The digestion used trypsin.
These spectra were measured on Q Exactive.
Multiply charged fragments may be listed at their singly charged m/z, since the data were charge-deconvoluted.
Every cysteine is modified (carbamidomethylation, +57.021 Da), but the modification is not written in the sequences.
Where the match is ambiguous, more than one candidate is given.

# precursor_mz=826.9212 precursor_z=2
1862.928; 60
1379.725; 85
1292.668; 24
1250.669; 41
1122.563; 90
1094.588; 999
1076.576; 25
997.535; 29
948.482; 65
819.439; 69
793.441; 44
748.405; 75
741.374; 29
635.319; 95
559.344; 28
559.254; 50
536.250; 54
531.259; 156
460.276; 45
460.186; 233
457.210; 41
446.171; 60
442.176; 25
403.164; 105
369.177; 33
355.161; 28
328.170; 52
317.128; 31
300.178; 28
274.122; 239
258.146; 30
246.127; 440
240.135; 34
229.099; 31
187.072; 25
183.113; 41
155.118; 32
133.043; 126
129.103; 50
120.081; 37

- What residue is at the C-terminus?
  Lysine, written K.

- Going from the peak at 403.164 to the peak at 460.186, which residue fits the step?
  Spacing 57.022 -> glycine (G), residue mass 57.021.

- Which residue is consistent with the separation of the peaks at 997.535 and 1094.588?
  The interval measures 97.053 and matches proline (P), residue mass 97.053.

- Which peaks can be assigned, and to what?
  120.081 F immonium; 129.103 y1-H2O; 133.043 a1; 187.072 int EG; 246.127 a2; 258.146 y2-H2O; 274.122 b2; 403.164 b3; 442.176 b4-H2O; 460.186 b4; 460.276 y4; 531.259 a5; 536.250 int PGFSF; 559.254 b5; 559.344 y5; 635.319 int PGFSFV; 793.441 y7; 997.535 y9; 1076.576 y10-H2O; 1094.588 y10; 1250.669 y12; 1379.725 y13

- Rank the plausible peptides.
  CIEGVPGFSFVLAEK (99%)